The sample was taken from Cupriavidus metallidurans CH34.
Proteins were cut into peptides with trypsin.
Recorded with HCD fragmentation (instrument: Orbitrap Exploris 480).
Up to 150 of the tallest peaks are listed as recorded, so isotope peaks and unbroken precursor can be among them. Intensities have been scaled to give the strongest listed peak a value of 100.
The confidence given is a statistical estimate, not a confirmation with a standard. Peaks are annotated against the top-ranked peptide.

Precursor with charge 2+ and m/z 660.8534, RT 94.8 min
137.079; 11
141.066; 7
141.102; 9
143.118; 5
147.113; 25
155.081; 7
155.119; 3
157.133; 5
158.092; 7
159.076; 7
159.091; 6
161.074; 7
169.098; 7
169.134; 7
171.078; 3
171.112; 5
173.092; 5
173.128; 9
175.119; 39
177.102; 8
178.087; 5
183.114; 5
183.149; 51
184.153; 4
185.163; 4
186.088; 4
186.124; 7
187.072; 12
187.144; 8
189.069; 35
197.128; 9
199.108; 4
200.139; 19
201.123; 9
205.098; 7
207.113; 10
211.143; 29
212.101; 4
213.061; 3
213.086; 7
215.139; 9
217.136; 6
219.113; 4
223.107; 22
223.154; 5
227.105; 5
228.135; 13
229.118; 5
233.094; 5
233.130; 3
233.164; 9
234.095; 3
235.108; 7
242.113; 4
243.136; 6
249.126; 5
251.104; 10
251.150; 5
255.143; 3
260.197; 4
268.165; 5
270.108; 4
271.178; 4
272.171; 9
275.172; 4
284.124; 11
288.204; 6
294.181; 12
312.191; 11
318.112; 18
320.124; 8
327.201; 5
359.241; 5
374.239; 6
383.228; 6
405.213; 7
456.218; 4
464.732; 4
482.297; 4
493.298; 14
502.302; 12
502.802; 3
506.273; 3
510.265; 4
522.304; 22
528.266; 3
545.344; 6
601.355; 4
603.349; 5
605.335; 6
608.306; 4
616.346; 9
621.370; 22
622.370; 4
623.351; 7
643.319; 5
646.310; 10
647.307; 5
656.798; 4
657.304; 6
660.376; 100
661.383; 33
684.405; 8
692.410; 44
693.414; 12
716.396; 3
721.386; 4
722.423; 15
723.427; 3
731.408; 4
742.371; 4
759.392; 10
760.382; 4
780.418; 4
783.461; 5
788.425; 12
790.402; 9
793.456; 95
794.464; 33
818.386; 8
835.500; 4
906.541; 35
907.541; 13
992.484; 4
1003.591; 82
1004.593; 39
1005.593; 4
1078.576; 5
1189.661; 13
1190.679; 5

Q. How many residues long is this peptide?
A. Peptide length = 12 residues.

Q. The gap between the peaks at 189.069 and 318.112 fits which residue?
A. That is a gap of 129.043, so it matches glutamate (E) (residue mass 129.043).

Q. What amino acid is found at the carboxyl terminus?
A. Arginine (R).

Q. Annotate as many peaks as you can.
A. y1 = 175.119, y2 = 288.204, y3 = 359.241, y4 = 522.304, y5 = 621.370, y6 = 692.410, y7 = 793.456, y8 = 906.541, y9 = 1003.591, y9^2 = 502.302, y11 = 1189.661, b2 = 189.069, b3 = 318.112, y1-17 = 158.092, y2-17 = 271.178, y9-18^2 = 493.298, a2 = 161.074, int AV-28 = 143.118, int TA-18 = 155.081, int GE-28 = 159.076, int AV = 171.112, int TA = 173.092, int PL-28 = 183.149, int GE = 187.072, int LT-28 = 187.144, int LT-18 = 197.128, int YA-28 = 207.113, int PL = 211.143, int LT = 215.139, int YA = 235.108, int GEP = 284.124, int PLT-18 = 294.181, int PLT = 312.191, int PLTA = 383.228, int AVYA = 405.213, int PLTAV = 482.297, int PL-28 M+1 = 184.153, y9^2 M+1 = 502.802, y5 M+1 = 622.370, y6 M+1 = 693.414, y7 M+1 = 794.464, y8 M+1 = 907.541, y9 M+1 = 1004.593, y9 M+2 = 1005.593

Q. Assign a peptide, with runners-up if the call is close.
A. MGEPLTAVYAIR 99%
Likely co-fragmented peptide: HLGTTIVIENLGGAGGTIGAK, 3+, precursor 660.37. Ions: y1 = 147.113, b2 = 251.150, y3 = 275.172, b5 = 510.265, y7 = 603.349, b6 = 623.351, b7 = 722.423, y9 = 731.408, y10 = 788.425, b8 = 835.500